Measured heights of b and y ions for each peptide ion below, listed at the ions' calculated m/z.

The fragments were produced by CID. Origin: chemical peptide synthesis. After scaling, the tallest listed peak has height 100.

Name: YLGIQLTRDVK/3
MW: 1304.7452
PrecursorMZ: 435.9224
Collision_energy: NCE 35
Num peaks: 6
246.181 10 y_2+
277.155 12 b_2+
486.795 1 y_8++
515.306 100 y_9++
530.793 20 b_9++
571.848 5 y_10++

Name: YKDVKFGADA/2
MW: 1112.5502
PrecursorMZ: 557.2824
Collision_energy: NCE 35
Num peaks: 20
205.082 5 y_2+
276.119 4 y_3+
292.166 25 b_2+
333.140 1 y_4+
391.216 3 b_6++
407.193 13 b_3+
419.727 1 b_7++
455.245 3 b_8++
475.751 25 y_9++
480.209 10 y_5+
506.261 10 b_4+
512.759 46 b_9++
608.304 19 y_6+
634.356 6 b_5+
707.372 26 y_7+
781.424 4 b_6+
822.399 100 y_8+
838.446 1 b_7+
909.483 6 b_8+
950.494 1 y_9+

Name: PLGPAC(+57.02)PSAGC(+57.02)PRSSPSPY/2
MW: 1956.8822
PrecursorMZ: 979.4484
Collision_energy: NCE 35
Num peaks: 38
279.134 2 y_2+
366.166 1 y_3+
436.255 6 b_5+
463.219 4 y_4+
550.251 2 y_5+
554.248 2 y_10++
596.286 20 b_6+
637.283 2 y_6+
681.809 3 y_13++
693.339 2 b_7+
704.827 2 b_14++
748.343 4 b_15++
761.824 12 y_14++
780.371 8 b_8+
793.384 2 y_7+
796.869 6 b_16++
840.385 20 b_17++
845.869 35 y_16++
851.408 6 b_9+
874.380 96 y_17++
888.911 3 b_18++
890.437 32 y_8+
908.429 3 b_10+
930.922 10 y_18++
1050.467 10 y_9+
1068.460 8 b_11+
1107.489 27 y_10+
1178.526 11 y_11+
1265.558 5 y_12+
1321.614 2 b_13+
1362.611 100 y_13+
1408.646 2 b_14+
1495.678 6 b_15+
1522.641 12 y_14+
1593.678 2 y_15+
1679.763 1 b_17+
1690.731 3 y_16+
1747.753 3 y_17+

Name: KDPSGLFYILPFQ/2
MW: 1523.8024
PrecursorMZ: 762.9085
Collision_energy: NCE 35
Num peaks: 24
244.129 2 b_2+
294.145 6 y_2+
341.182 1 b_3+
373.198 3 b_7++
391.198 67 y_3+
428.214 2 b_4+
485.235 4 b_5+
504.282 29 y_4+
511.271 2 b_9++
598.320 13 b_6+
616.340 7 b_11++
617.366 9 y_5+
689.874 14 b_12++
745.388 43 b_7+
780.429 9 y_6+
908.451 6 b_8+
927.497 13 y_7+
1021.535 34 b_9+
1040.582 2 y_8+
1097.603 1 y_9+
1134.619 100 b_10+
1231.672 2 b_11+
1281.688 4 y_11+
1378.741 9 b_12+

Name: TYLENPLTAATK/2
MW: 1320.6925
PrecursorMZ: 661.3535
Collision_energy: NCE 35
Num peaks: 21
248.160 4 y_2+
265.118 30 b_2+
319.198 6 y_3+
378.202 16 b_3+
390.235 8 y_4+
408.235 2 y_8++
491.282 12 y_5+
507.245 16 b_4+
529.298 29 y_10++
604.366 11 y_6+
610.830 7 y_11++
621.288 17 b_5+
701.419 64 y_7+
815.462 64 y_8+
831.425 4 b_7+
932.472 5 b_8+
944.505 68 y_9+
1003.509 5 b_9+
1057.589 100 y_10+
1074.547 5 b_10+
1175.594 3 b_11+

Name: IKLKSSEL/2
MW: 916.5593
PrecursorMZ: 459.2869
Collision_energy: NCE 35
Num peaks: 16
132.102 1 y_1+
242.186 20 b_2+
261.145 2 y_2+
285.702 2 b_5++
329.218 2 b_6++
338.697 2 y_6++
355.270 4 b_3+
393.740 48 b_7++
402.745 57 y_7++
435.209 7 y_4+
483.365 4 b_4+
563.304 10 y_5+
657.429 6 b_6+
676.388 100 y_6+
786.472 13 b_7+
804.483 7 y_7+

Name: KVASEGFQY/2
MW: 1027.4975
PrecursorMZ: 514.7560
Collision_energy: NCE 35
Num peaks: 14
182.081 36 y_1+
228.171 3 b_2+
299.208 17 b_3+
310.140 15 y_2+
360.190 4 b_7++
386.240 8 b_4+
424.219 24 b_8++
457.208 3 y_3+
572.304 8 b_6+
643.272 7 y_5+
719.372 39 b_7+
730.304 18 y_6+
801.341 6 y_7+
847.431 100 b_8+

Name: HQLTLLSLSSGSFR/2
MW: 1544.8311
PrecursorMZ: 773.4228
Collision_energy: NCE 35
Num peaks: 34
266.125 24 b_2+
322.187 1 y_2+
379.209 10 b_3+
397.232 1 b_7++
409.219 4 y_3+
420.714 2 y_8++
466.241 10 y_4+
477.256 1 y_9++
480.257 7 b_4+
497.290 2 b_9++
533.798 1 y_10++
540.806 2 b_10++
553.273 21 y_5+
569.317 6 b_11++
584.322 2 y_11++
593.341 20 b_5+
640.305 38 y_6+
686.367 9 b_13++
704.893 15 y_13++
706.425 42 b_6+
753.389 26 y_7+
793.457 9 b_7+
840.421 82 y_8+
906.541 11 b_8+
953.505 58 y_9+
993.573 10 b_9+
1066.589 34 y_10+
1080.605 4 b_10+
1137.626 2 b_11+
1167.637 53 y_11+
1224.658 2 b_12+
1280.721 100 y_12+
1371.727 3 b_13+
1408.779 13 y_13+

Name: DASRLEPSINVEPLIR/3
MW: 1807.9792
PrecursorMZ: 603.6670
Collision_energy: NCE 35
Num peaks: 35
175.119 1 y_1+
249.674 6 y_4++
288.203 2 y_2+
314.195 1 y_5++
363.729 5 y_6++
385.196 1 b_7++
401.287 2 y_3+
420.751 23 y_7++
428.712 3 b_8++
430.204 1 b_4+
477.293 12 y_8++
485.254 48 b_9++
498.340 81 y_4+
542.275 35 b_10++
543.289 27 b_5+
569.335 57 y_10++
591.809 70 b_11++
627.382 100 y_5+
633.856 3 y_11++
656.331 37 b_12++
672.331 48 b_6+
704.857 1 b_13++
726.451 27 y_6+
761.399 3 b_14++
768.449 1 y_13++
769.384 2 b_7+
811.965 5 y_14++
817.941 9 b_15++
840.494 47 y_7+
856.416 13 b_8+
953.578 1 y_8+
969.500 23 b_9+
1083.543 9 b_10+
1182.611 2 b_11+
1311.654 2 b_12+

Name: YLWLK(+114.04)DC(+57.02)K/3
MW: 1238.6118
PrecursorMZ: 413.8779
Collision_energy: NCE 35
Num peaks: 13
147.113 2 y_1+
277.155 25 b_2+
307.143 22 y_2+
332.658 30 y_4++
389.200 25 y_5++
422.170 11 y_3+
463.234 9 b_3+
467.245 8 b_6++
482.239 100 y_6++
538.781 9 y_7++
576.318 6 b_4+
664.308 7 y_4+
777.392 1 y_5+